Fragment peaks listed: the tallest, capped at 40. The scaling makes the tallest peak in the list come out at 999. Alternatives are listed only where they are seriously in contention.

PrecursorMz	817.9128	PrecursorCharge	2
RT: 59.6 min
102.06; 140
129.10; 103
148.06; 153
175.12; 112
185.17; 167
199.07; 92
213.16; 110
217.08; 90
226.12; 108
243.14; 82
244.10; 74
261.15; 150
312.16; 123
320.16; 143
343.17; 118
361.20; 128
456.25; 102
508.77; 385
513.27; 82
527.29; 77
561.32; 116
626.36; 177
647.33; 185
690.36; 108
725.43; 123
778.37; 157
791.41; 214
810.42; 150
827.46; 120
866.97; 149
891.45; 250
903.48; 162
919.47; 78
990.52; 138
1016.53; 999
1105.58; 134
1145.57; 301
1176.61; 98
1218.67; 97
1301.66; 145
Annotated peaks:
a1+: 102.06
y1+: 175.12
b2-H2O+: 199.07
b2+: 217.08
b3-H2O+: 312.16
y5+: 647.33
y6+: 778.37
y7-CH4SO+: 827.46
y7+: 891.45
y8+: 990.52
y9+: 1176.61
Likeliest peptide: ESLEWVLMPM(+15.99)VER, 98%
Mods: oxidation on M10
Chemical formula: C72H115N17O22S2
Calculated monoisotopic mass: 1633.7844 Da
Share of listed intensity explained: 23%
Bond coverage: 7 of 12
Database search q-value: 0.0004
Protein's organism: Leuconostoc gasicomitatum
Likely also present: VLDGAVAVLDGAAGVEPQTETVWR (3+, m/z 818.44): b2+ 213.16, y2+ 361.20, b5+ 456.25, y4+ 561.32, b7+ 626.36, y5+ 690.36, b8+ 725.43, y6+ 791.41, y7+ 919.47, y8+ 1016.53, y9+ 1145.57, y11+ 1301.66

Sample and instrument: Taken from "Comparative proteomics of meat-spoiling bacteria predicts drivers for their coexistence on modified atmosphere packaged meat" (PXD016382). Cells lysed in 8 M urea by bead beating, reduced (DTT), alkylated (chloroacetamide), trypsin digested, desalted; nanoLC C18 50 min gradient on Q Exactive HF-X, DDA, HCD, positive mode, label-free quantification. Proteolysis: trypsin. Acquired on Q Exactive HF-X with HCD.